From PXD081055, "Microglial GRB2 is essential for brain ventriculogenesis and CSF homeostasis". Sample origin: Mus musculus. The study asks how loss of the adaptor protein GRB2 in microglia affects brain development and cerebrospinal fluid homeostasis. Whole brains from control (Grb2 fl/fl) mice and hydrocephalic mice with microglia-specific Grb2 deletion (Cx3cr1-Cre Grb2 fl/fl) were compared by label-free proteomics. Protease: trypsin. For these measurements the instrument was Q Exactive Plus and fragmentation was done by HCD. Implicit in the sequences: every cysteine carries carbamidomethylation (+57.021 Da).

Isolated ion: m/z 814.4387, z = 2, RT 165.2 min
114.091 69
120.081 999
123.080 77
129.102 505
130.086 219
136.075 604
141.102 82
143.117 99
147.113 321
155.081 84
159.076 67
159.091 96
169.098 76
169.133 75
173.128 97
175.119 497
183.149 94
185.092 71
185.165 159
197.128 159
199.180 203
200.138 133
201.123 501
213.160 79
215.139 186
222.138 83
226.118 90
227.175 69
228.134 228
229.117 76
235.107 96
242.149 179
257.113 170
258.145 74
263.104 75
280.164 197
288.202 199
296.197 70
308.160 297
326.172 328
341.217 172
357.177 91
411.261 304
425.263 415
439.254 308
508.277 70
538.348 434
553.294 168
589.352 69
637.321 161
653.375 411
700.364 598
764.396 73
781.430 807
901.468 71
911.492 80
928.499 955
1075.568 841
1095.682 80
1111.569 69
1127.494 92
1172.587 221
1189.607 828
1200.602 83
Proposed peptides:
- (pyro)-QTLLNFFQDLHIR (prob. 90%)
Modified residues: cyclisation to pyroglutamate on the N-terminus; Formula: C76H114N20O20; Intensity explained: 70%; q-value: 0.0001; From protein: Protein OSCP1 (Oscp1, Q8BHW2); Residues: 160-172
Labelled peaks: 120.081 -> imm(F), 175.119 -> y1, 185.092 -> a2, 197.128 -> int. TL-H2O, 199.180 -> int. LL-CO, 200.138 -> int. LN-CO, 201.123 -> int. DL-CO, 215.139 -> int. TL, 227.175 -> int. LL, 228.134 -> int. LN, 229.117 -> int. DL, 288.202 -> y2, 308.160 -> b3-H2O, 326.172 -> b3, 341.217 -> int. LLN, 357.177 -> int. QDL, 411.261 -> a4, 425.263 -> y3, 439.254 -> b4, 538.348 -> y4, 553.294 -> b5, 653.375 -> y5, 700.364 -> b6, 764.396 -> y6-NH3, 781.430 -> y6, 928.499 -> y7, 1075.568 -> y8, 1172.587 -> y9-NH3, 1189.607 -> y9